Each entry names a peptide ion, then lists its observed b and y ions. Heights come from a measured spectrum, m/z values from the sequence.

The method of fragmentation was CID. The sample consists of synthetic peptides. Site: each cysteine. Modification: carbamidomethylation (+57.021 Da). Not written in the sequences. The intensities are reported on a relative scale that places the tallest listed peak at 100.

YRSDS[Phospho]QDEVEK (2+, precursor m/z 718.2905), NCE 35
ion at 276.1554, 25.0 [y2]
ion at 320.1717, 24.0 [b2]
ion at 374.1796, 1.0 [y6(2+)]
ion at 375.2238, 37.0 [y3]
ion at 407.2037, 6.0 [b3]
ion at 409.1475, 1.0 [b6(2+)]
ion at 457.6788, 1.0 [y7(2+)]
ion at 504.2664, 87.0 [y4]
ion at 515.1923, 1.0 [y8(2+)]
ion at 522.2307, 100.0 [b4]
ion at 558.7083, 4.0 [y9(2+)]
ion at 580.7164, 2.0 [b9(2+)]
ion at 619.2933, 30.0 [y5]
ion at 636.7589, 6.0 [y10(2+)]
ion at 645.2377, 16.0 [b10(2+)]
ion at 689.2291, 3.0 [b5]
ion at 747.3519, 25.0 [y6]
ion at 817.2876, 16.0 [b6]
ion at 914.3503, 48.0 [y7]
ion at 932.3146, 59.0 [b7]
ion at 1029.3772, 7.0 [y8]
ion at 1061.3572, 34.0 [b8]
ion at 1116.4093, 20.0 [y9]
ion at 1160.4255, 39.0 [b9]
ion at 1289.4681, 49.0 [b10]

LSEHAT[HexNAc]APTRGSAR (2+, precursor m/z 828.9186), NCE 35
ion at 390.2096, 12.0 [y4]
ion at 467.2249, 4.0 [b4]
ion at 538.2620, 13.0 [b5]
ion at 546.3107, 2.0 [y5]
ion at 560.2913, 2.0 [y9(2+)]
ion at 595.8098, 4.0 [y10(2+)]
ion at 647.3583, 3.0 [y6]
ion at 662.8282, 1.0 [b11(2+)]
ion at 664.3393, 100.0 [y11(2+)]
ion at 706.3442, 10.0 [b12(2+)]
ion at 728.8606, 21.0 [y12(2+)]
ion at 741.8628, 2.0 [b13(2+)]
ion at 744.4111, 7.0 [y7]
ion at 772.3766, 4.0 [y13(2+)]
ion at 815.4482, 2.0 [y8]
ion at 913.4261, 2.0 [b7]
ion at 1119.5753, 6.0 [y9]
ion at 1190.6124, 1.0 [y10]
ion at 1267.6277, 5.0 [b10]
ion at 1411.6812, 3.0 [b12]
ion at 1482.7183, 11.0 [b13]

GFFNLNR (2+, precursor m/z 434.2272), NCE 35
ion at 175.1190, 10.0 [y1]
ion at 205.0972, 33.0 [b2]
ion at 289.1619, 36.0 [y2]
ion at 332.1823, 62.0 [y5(2+)]
ion at 352.1656, 25.0 [b3]
ion at 402.2459, 39.0 [y3]
ion at 405.7165, 81.0 [y6(2+)]
ion at 466.2085, 7.0 [b4]
ion at 516.2889, 49.0 [y4]
ion at 579.2925, 19.0 [b5]
ion at 663.3573, 100.0 [y5]
ion at 693.3355, 6.0 [b6]

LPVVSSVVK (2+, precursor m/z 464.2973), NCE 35
ion at 211.1441, 7.0 [b2]
ion at 310.2125, 4.0 [b3]
ion at 359.2289, 3.0 [y7(2+)]
ion at 407.7553, 100.0 [y8(2+)]
ion at 409.2809, 3.0 [b4]
ion at 432.2816, 1.0 [y4]
ion at 519.3137, 11.0 [y5]
ion at 618.3821, 18.0 [y6]
ion at 717.4505, 24.0 [y7]
ion at 814.5033, 7.0 [y8]

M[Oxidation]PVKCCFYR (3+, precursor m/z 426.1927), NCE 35
ion at 169.5948, 2.0 [y2(2+)]
ion at 175.1190, 7.0 [y1]
ion at 243.1290, 2.0 [y3(2+)]
ion at 245.0954, 4.0 [b2]
ion at 316.6484, 2.0 [b5(2+)]
ion at 323.1443, 10.0 [y4(2+)]
ion at 338.1823, 33.0 [y2]
ion at 344.1638, 5.0 [b3]
ion at 396.6637, 9.0 [b6(2+)]
ion at 403.1596, 17.0 [y5(2+)]
ion at 467.2071, 31.0 [y6(2+)]
ion at 470.1979, 4.0 [b7(2+)]
ion at 472.2588, 2.0 [b4]
ion at 485.2507, 20.0 [y3]
ion at 516.7413, 55.0 [y7(2+)]
ion at 551.7296, 4.0 [b8(2+)]
ion at 565.2677, 100.0 [y8(2+)]
ion at 632.2895, 6.0 [b5]
ion at 645.2814, 4.0 [y4]
ion at 805.3120, 3.0 [y5]

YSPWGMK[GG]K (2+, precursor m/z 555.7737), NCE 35
ion at 251.1026, 3.0 [b2]
ion at 389.2507, 1.0 [y2]
ion at 430.7260, 100.0 [y6(2+)]
ion at 474.2420, 5.0 [y7(2+)]
ion at 520.2912, 2.0 [y3]
ion at 534.2347, 3.0 [b4]
ion at 577.3126, 6.0 [y4]
ion at 722.2966, 3.0 [b6]
ion at 763.3920, 2.0 [y5]
ion at 860.4447, 10.0 [y6]
ion at 964.4346, 1.0 [b7]

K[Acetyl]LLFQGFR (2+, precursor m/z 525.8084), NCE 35
ion at 175.1190, 6.0 [y1]
ion at 284.1969, 42.0 [b2]
ion at 322.1874, 9.0 [y2]
ion at 336.7076, 2.0 [b5(2+)]
ion at 379.2088, 61.0 [y3]
ion at 384.2136, 2.0 [y6(2+)]
ion at 397.2809, 47.0 [b3]
ion at 438.7525, 1.0 [b7(2+)]
ion at 440.7556, 3.0 [y7(2+)]
ion at 507.2674, 49.0 [y4]
ion at 544.3494, 8.0 [b4]
ion at 654.3358, 62.0 [y5]
ion at 672.4079, 24.0 [b5]
ion at 729.4294, 4.0 [b6]
ion at 767.4199, 100.0 [y6]
ion at 876.4978, 7.0 [b7]
ion at 880.5040, 4.0 [y7]

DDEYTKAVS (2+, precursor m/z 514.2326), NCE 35
ion at 360.1038, 14.3 [b3]
ion at 404.2504, 7.1 [y4]
ion at 412.1771, 7.1 [b7(2+)]
ion at 456.7191, 14.3 [y8(2+)]
ion at 461.7113, 100.0 [b8(2+)]
ion at 505.2980, 35.7 [y5]
ion at 523.1671, 14.3 [b4]
ion at 624.2148, 7.1 [b5]
ion at 668.3614, 21.4 [y6]
ion at 752.3098, 7.1 [b6]
ion at 823.3469, 28.6 [b7]
ion at 922.4153, 78.6 [b8]

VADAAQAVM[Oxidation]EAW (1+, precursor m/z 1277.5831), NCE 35
ion at 552.2123, 1.0 [y4]
ion at 556.2725, 3.0 [b6]
ion at 627.3097, 9.0 [b7]
ion at 651.2807, 1.0 [y5]
ion at 722.3178, 2.0 [y6]
ion at 726.3781, 18.0 [b8]
ion at 850.3763, 6.0 [y7]
ion at 873.4135, 10.0 [b9]
ion at 921.4135, 4.0 [y8]
ion at 992.4506, 2.0 [y9]
ion at 1002.4561, 35.0 [b10]
ion at 1073.4932, 100.0 [b11]
ion at 1107.4775, 2.0 [y10]

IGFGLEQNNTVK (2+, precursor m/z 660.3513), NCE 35
ion at 246.1812, 4.0 [y2]
ion at 318.1812, 5.0 [b3]
ion at 347.2289, 17.0 [y3]
ion at 375.2027, 13.0 [b4]
ion at 416.7116, 3.0 [y7(2+)]
ion at 461.2718, 11.0 [y4]
ion at 473.2536, 4.0 [y8(2+)]
ion at 488.2867, 12.0 [b5]
ion at 501.7644, 2.0 [y9(2+)]
ion at 575.3148, 100.0 [y5]
ion at 603.8093, 15.0 [y11(2+)]
ion at 617.3293, 10.0 [b6]
ion at 703.3734, 38.0 [y6]
ion at 745.3879, 6.0 [b7]
ion at 832.4159, 80.0 [y7]
ion at 859.4308, 3.0 [b8]
ion at 945.5000, 18.0 [y8]
ion at 973.4738, 3.0 [b9]
ion at 1002.5214, 42.0 [y9]
ion at 1074.5215, 3.0 [b10]
ion at 1149.5898, 4.0 [y10]
ion at 1173.5898, 9.0 [b11]
ion at 1206.6113, 5.0 [y11]

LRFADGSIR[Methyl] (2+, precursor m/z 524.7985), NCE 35
ion at 189.1346, 10.0 [y1]
ion at 270.1924, 7.0 [b2]
ion at 302.2187, 1.0 [y2]
ion at 389.2507, 1.0 [y3]
ion at 390.2060, 2.0 [y7(2+)]
ion at 417.2609, 2.0 [b3]
ion at 446.2722, 99.0 [y4]
ion at 468.2565, 5.0 [y8(2+)]
ion at 488.2980, 4.0 [b4]
ion at 561.2991, 7.0 [y5]
ion at 603.3250, 100.0 [b5]
ion at 632.3362, 8.0 [y6]
ion at 660.3464, 1.0 [b6]
ion at 747.3784, 7.0 [b7]
ion at 779.4046, 32.0 [y7]
ion at 860.4625, 18.0 [b8]

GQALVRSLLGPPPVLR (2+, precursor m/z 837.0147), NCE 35
ion at 257.1244, 5.0 [b3]
ion at 288.2030, 3.0 [y2]
ion at 370.2085, 3.0 [b4]
ion at 387.2714, 2.0 [y3]
ion at 424.7713, 7.0 [y8(2+)]
ion at 469.2769, 5.0 [b5]
ion at 481.3133, 3.0 [y9(2+)]
ion at 484.3242, 8.0 [y4]
ion at 498.3035, 6.0 [b10(2+)]
ion at 524.8293, 4.0 [y10(2+)]
ion at 546.8298, 6.0 [b11(2+)]
ion at 581.3770, 12.0 [y5]
ion at 595.3562, 13.0 [b12(2+)]
ion at 602.8799, 8.0 [y11(2+)]
ion at 625.3780, 20.0 [b6]
ion at 643.8826, 10.0 [b13(2+)]
ion at 652.4141, 8.0 [y12(2+)]
ion at 678.4297, 68.0 [y6]
ion at 693.4168, 8.0 [b14(2+)]
ion at 708.9561, 14.0 [y13(2+)]
ion at 712.4100, 10.0 [b7]
ion at 735.4512, 100.0 [y7]
ion at 744.4747, 14.0 [y14(2+)]
ion at 808.5040, 84.0 [y15(2+)]
ion at 825.4941, 17.0 [b8]
ion at 848.5353, 34.0 [y8]
ion at 938.5782, 49.0 [b9]
ion at 961.6193, 25.0 [y9]
ion at 995.5997, 60.0 [b10]
ion at 1048.6514, 68.0 [y10]
ion at 1092.6523, 17.0 [b11]
ion at 1189.7052, 9.0 [b12]
ion at 1204.7524, 3.0 [y11]
ion at 1286.7579, 17.0 [b13]
ion at 1385.8263, 19.0 [b14]
ion at 1498.9104, 52.0 [b15]

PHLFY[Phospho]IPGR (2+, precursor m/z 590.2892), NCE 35
ion at 235.1190, 70.0 [b2]
ion at 248.1394, 2.0 [b4(2+)]
ion at 329.1932, 20.0 [y3]
ion at 348.2030, 12.0 [b3]
ion at 416.6913, 7.0 [y6(2+)]
ion at 426.1962, 6.0 [b6(2+)]
ion at 442.2773, 7.0 [y4]
ion at 495.2714, 5.0 [b4]
ion at 541.7628, 49.0 [y8(2+)]
ion at 685.3069, 21.0 [y5]
ion at 738.3011, 7.0 [b5]
ion at 832.3753, 80.0 [y6]
ion at 851.3851, 22.0 [b6]
ion at 945.4594, 100.0 [y7]
ion at 948.4379, 1.0 [b7]
ion at 1005.4594, 2.0 [b8]
ion at 1082.5183, 1.0 [y8]